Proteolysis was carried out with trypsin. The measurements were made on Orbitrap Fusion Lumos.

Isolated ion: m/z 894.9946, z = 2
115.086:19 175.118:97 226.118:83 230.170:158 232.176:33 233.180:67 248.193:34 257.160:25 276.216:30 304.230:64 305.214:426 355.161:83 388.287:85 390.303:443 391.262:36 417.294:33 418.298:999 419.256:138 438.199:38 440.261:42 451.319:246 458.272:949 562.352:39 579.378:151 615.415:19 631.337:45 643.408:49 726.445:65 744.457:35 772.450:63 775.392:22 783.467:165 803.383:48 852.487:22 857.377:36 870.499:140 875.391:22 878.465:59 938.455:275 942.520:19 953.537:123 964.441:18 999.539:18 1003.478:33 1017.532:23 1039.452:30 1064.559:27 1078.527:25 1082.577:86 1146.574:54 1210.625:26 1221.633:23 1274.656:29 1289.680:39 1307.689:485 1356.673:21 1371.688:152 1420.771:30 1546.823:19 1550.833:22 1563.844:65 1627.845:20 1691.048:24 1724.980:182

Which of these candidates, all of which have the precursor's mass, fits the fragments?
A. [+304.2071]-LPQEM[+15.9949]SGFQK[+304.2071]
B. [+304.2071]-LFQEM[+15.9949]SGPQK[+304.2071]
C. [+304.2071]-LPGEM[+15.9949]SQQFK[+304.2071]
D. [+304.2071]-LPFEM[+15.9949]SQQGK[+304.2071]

Answer: A ([+304.2071]-LPQEM[+15.9949]SGFQK[+304.2071]).

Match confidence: 99%
Peak identities: b1 (418.298); y9-CH4SO (1307.689); a1 (390.303); tag ion (305.214); y1 (451.319); y4 (783.467); y9 (1371.688); y2 (579.378); y5 (870.499); y6-CH4SO (953.537); y7-CH4SO (1082.577); internal PQE (355.161); y3 (726.445); b4 (772.450); y7 (1146.574); b3 (643.408); y2-NH3 (562.352); a4 (744.457); y6 (1017.532); y5-H2O (852.487); a3 (615.415); b6-CH4SO (942.520); b7-CH4SO (999.539)